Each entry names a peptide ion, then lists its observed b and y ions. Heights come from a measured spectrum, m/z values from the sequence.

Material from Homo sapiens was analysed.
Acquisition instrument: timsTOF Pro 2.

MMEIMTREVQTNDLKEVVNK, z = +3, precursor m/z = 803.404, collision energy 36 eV
```text
• (1579.691 21) <b13>
• (1350.621 7) <b11>
• (1287.690 17) <y11>
• (1249.574 14) <b10>
• (1159.632 19) <y10>
• (1139.083 74) <y19^2>
• (1131.550 14) <b19^2>
• (1121.515 21) <b9>
• (1074.529 19) <b18^2>
• (1073.562 89) <y18^2>
• (1058.584 29) <y9>
• (1024.994 34) <b17^2>
• (1022.447 3) <b8>
• (1009.041 74) <y17^2>
• (975.460 28) <b16^2>
• (952.499 33) <y16^2>
• (944.541 38) <y8>
• (893.404 27) <b7>
• (886.979 32) <y15^2>
• (829.514 33) <y7>
• (790.349 19) <b13^2>
• (716.430 23) <y6>
• (693.883 11) <y12^2>
• (675.814 14) <b11^2>
• (644.349 36) <y11^2>
• (625.291 39) <b10^2>
• (588.335 38) <y5>
• (580.320 51) <y10^2>
• (561.261 31) <b9^2>
• (529.796 50) <y9^2>
• (511.727 45) <b8^2>
• (505.215 34) <b4>
• (472.774 41) <y8^2>
• (459.293 27) <y4>
• (415.261 100) <y7^2>
• (392.131 61) <b3>
• (360.224 52) <y3>
• (263.088 75) <b2>
• (261.156 45) <y2>
```

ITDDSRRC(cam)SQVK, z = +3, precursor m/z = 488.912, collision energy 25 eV
```text
• (676.323 53) <y11^2>
• (659.812 65) <b11^2>
• (625.799 54) <y10^2>
• (621.302 26) <y5>
• (610.278 100) <b10^2>
• (568.285 51) <y9^2>
• (510.772 50) <y8^2>
• (330.166 54) <b3>
```

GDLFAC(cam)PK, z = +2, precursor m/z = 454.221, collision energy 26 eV
```text
• (761.329 4) <b7>
• (735.386 67) <y6>
• (622.302 100) <y5>
• (475.233 74) <y4>
• (433.208 33) <b4>
• (404.196 39) <y3>
• (286.140 38) <b3>
```

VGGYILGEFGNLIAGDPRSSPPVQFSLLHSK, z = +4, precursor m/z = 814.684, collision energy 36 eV
```text
• (1576.801 6) <b16>
• (1440.274 24) <y27^2>
• (1333.715 15) <b13>
• (1327.190 17) <y25^2>
• (1234.158 24) <y23^2>
• (1220.631 20) <b12>
• (1213.129 18) <b24^2>
• (1160.624 28) <y22^2>
• (1149.100 21) <b23^2>
• (1132.113 21) <y21^2>
• (1107.547 22) <b11>
• (1075.092 49) <y20^2>
• (1058.599 20) <y9>
• (1051.039 26) <b21^2>
• (1018.550 64) <y19^2>
• (1002.513 27) <b20^2>
• (993.504 29) <b10>
• (962.008 24) <y18^2>
• (959.531 29) <y8>
• (958.997 27) <b19^2>
• (936.483 31) <b9>
• (926.489 49) <y17^2>
• (840.465 100) <y15^2>
• (831.472 32) <y7>
• (789.414 22) <b8>
• (684.404 40) <y6>
• (660.372 34) <b7>
• (626.856 81) <y11^2>
• (603.350 72) <b6>
• (597.372 20) <y5>
• (578.330 26) <y10^2>
• (490.266 34) <b5>
• (484.288 16) <y4>
• (480.269 39) <y8^2>
• (416.240 32) <y7^2>
• (377.182 54) <b4>
• (371.204 34) <y3>
```

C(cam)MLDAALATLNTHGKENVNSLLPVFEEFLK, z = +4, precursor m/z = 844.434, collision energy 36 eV
```text
• (1300.690 100) <y23^2>
• (1127.551 72) <b21^2>
• (1121.624 38) <y9>
• (1060.517 13) <b10>
• (1008.540 34) <y8>
• (982.030 63) <y17^2>
• (970.472 73) <b18^2>
• (812.419 61) <y6>
• (775.348 47) <b7>
• (665.350 59) <y5>
• (591.227 75) <b5>
• (504.774 94) <y8^2>
• (405.162 67) <b3>
• (292.078 68) <b2>
```

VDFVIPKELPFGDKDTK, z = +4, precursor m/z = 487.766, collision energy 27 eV
```text
• (1374.726 29) <y12>
• (1041.598 24) <b9>
• (1020.536 39) <y9>
• (907.452 36) <y8>
• (810.399 42) <y7>
• (793.943 45) <y14^2>
• (744.409 81) <y13^2>
• (687.867 100) <y12^2>
• (671.874 47) <b12^2>
• (671.376 67) <b6>
• (663.331 38) <y6>
• (639.340 39) <y11^2>
• (606.309 35) <y5>
• (491.282 24) <y4>
• (464.761 59) <b8^2>
• (454.230 38) <y8^2>
• (363.187 48) <y3>
```

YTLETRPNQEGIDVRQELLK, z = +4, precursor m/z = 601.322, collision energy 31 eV
```text
• (1170.684 21) <y10>
• (1103.548 15) <b9>
• (1072.043 22) <b18^2>
• (1069.582 28) <y18^2>
• (1013.040 28) <y17^2>
• (1000.579 12) <y8>
• (975.489 13) <b8>
• (948.518 28) <y16^2>
• (885.552 25) <y7>
• (819.944 21) <y14^2>
• (786.483 24) <y6>
• (764.394 12) <b6>
• (714.396 42) <y12^2>
• (650.367 35) <y11^2>
• (645.310 16) <b11^2>
• (630.382 28) <y5>
• (585.846 28) <y10^2>
• (557.335 33) <y9^2>
• (552.278 44) <b9^2>
• (507.245 19) <b4>
• (500.793 35) <y8^2>
• (443.279 100) <y7^2>
• (393.745 28) <y6^2>
• (378.202 22) <b3>
• (265.118 21) <b2>
• (260.197 19) <y2>
```

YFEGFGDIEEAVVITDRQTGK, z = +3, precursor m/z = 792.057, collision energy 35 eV
```text
• (1032.516 83) <y19^2>
• (1017.569 61) <y9>
• (967.995 78) <y18^2>
• (918.500 48) <y8>
• (865.950 60) <y16^2>
• (837.439 65) <y15^2>
• (805.416 64) <y7>
• (779.925 53) <y14^2>
• (440.182 63) <b3>
• (433.241 78) <y4>
• (311.139 100) <b2>
```

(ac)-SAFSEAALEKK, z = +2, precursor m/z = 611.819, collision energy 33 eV
```text
• (1022.552 57) <y9>
• (875.483 36) <y8>
• (788.451 58) <y7>
• (706.304 80) <b7>
• (659.409 59) <y6>
• (588.372 90) <y5>
• (564.230 49) <b5>
• (435.187 100) <b4>
• (348.155 48) <b3>
```

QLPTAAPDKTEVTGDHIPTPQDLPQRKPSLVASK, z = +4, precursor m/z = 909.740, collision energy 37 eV
```text
• (1035.529 69) <b20^2>
• (931.528 73) <y17^2>
• (887.952 82) <b17^2>
• (794.404 25) <b8>
• (662.409 100) <y12^2>
• (582.325 44) <b6>
• (511.287 54) <b5>
```

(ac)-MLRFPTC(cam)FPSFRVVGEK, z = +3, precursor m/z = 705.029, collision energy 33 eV
```text
• (1165.636 100) <y10>
• (1095.511 41) <b8>
• (1018.568 53) <y9>
• (983.987 20) <b16^2>
• (948.443 19) <b7>
• (919.466 47) <b15^2>
• (788.412 54) <b6>
```